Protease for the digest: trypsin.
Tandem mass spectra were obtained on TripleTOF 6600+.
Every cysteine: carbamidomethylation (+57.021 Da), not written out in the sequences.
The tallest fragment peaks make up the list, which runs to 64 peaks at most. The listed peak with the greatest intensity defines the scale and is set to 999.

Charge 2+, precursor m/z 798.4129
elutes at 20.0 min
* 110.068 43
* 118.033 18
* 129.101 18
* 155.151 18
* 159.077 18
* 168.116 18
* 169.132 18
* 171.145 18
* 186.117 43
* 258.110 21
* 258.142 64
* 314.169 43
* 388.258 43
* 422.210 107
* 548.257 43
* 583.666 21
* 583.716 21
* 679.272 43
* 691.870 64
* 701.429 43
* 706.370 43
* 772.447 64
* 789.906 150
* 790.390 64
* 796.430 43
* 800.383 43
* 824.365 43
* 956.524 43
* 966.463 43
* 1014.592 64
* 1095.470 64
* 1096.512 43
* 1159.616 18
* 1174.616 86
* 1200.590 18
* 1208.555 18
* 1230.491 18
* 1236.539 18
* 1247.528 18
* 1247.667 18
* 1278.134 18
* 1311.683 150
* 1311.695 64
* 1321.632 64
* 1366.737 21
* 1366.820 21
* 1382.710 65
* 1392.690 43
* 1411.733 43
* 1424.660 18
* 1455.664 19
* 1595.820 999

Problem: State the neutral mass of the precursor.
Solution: In daltons, 1594.811, from (m/z − 1.00728) × 2.

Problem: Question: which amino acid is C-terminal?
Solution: Lysine, symbol K.

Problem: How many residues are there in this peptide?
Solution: A total of 14 residues.

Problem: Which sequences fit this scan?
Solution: NVAHCLEAAEILQK
P(correct): 99%
Alternatives: nothing close

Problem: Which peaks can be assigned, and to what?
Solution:
* 1595.820 = prec
* 789.906 = prec-NH3²⁺
* 1311.683 = y11
* 422.210 = b4
* 1174.616 = y10
* 1382.710 = y12
* 258.142 = y2-NH3
* 691.870 = y12²⁺
* 772.447 = y7
* 1014.592 = y9
* 1095.470 = b10
* 1321.632 = b12
* 388.258 = y3
* 548.257 = b10²⁺
* 701.429 = y6
* 824.365 = b7
* 966.463 = b9
* 129.101 = y1-H2O
* 1208.555 = b11

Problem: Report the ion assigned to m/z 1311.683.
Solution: m/z 1311.683, ion y11, the last 11 residues (HCLEAAEILQK), charge 1+.

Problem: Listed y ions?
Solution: y3, y6, y7, y9, y10, y11 and y12.